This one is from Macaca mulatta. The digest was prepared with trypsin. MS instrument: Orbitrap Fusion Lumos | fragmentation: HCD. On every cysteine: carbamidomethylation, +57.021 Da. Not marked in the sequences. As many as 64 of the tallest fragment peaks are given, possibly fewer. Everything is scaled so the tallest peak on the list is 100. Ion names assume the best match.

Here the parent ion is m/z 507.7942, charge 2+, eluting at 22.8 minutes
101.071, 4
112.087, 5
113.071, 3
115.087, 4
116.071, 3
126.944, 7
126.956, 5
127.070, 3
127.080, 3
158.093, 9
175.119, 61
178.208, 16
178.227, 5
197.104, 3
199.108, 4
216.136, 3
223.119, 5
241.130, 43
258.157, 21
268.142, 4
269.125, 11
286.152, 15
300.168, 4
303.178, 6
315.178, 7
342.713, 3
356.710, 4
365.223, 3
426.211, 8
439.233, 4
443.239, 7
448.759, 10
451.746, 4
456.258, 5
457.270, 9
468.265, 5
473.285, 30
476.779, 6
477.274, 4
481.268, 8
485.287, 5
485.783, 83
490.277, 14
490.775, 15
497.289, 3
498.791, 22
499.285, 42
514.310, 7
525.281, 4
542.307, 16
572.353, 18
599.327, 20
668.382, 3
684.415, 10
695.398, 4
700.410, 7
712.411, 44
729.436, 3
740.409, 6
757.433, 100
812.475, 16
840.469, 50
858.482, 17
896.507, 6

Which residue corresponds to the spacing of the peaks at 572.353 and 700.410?
Here the gap is 128.057, a match for glutamine (Q) with its residue mass of 128.059.

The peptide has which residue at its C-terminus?
Arginine (R).

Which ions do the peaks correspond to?
y1+ +R = 175.119 | y2+ +Q = 303.178 | y4+ +GL = 473.285 | y5+ +V = 572.353 | y6+ +Q = 700.410 | y7+ +G = 757.433 | y8++ +R = 457.270 | b2+ +TR = 258.157 | b3+ +G = 315.178 | b4+ +Q = 443.239 | b5+ +V = 542.307 | b6+ +G = 599.327 | b6++ = 300.168 | b7+ +L = 712.411 | b7++ = 356.710 | b8+ +Q = 840.469 | y1-NH3+ = 158.093 | y2-NH3+ = 286.152 | y4-NH3+ = 456.258 | y7-NH3+ = 740.409 | y8-NH3+ = 896.507 | y8-NH3++ = 448.759 | b2-NH3+ = 241.130 | b4-NH3+ = 426.211 | b5-NH3+ = 525.281 | a5+ = 514.310 | a7+ = 684.415 | a8+ = 812.475 | prec-H2O++ = 498.791 | prec-NH3++ = 499.285 | imm. Q = 101.071 | imm. R-NH3 = 112.087

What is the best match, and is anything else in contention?
TRGQVGLQR, 99%